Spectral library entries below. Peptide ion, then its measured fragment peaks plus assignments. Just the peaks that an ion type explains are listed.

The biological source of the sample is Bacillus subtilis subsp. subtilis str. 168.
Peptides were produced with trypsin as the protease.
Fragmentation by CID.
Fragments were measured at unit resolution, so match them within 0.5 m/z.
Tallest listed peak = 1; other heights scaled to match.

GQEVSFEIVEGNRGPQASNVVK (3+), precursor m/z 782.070
315.10 ... 0.040 "b3"
614.07 ... 0.269 "y12^2"
617.44 ... 0.063 "y6"
678.61 ... 0.188 "y13^2"
723.58 ... 0.054 "b13^2"
727.97 ... 0.135 "y14^2"
751.84 ... 0.048 "b14^2"
849.20 ... 0.250 "y16^2"
922.81 ... 0.310 "y17^2"
966.31 ... 1.000 "y18^2"
989.62 ... 0.050 "b9"
1015.85 ... 0.557 "y19^2"
1080.37 ... 0.885 "y20^2"
Estimated confidence: 0.99